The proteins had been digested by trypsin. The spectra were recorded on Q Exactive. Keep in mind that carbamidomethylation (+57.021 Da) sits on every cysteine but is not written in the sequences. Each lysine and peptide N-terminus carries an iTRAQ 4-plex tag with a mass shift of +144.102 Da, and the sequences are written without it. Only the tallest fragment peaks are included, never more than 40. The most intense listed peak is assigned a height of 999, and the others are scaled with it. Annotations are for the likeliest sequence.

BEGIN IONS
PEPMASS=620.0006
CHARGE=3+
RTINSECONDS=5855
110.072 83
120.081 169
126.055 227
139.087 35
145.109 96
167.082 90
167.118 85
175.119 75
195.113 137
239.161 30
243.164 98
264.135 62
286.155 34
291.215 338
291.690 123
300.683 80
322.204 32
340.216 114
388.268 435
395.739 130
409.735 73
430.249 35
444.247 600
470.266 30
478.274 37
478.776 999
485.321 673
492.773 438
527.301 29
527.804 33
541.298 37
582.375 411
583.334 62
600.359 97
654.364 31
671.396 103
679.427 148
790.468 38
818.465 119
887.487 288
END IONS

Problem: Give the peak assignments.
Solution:
485.321: y3
444.247: b7-H3PO4++
492.773: b8-H3PO4++
388.268: y2
582.375: y4
291.215: y1
887.487: b7-H3PO4
120.081: imm. F
679.427: y5
195.113: internal PP
291.690: y4++
818.465: b6
340.216: y5++
671.396: b5
243.164: y3++
600.359: b4
145.109: tag ion
167.118: internal PP-CO
300.683: b4++
409.735: b6++
583.334: b4-NH3
790.468: a6
541.298: b9-H3PO4++
654.364: b5-NH3

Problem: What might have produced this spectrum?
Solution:
- GRLEAFS[+79.9663]PPPPPPK (prob. 99%)

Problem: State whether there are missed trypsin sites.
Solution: 1 left uncut: after R2.

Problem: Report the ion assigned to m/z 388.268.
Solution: It is y2 at m/z 388.268: the last 2 residues (PK), charge 1+.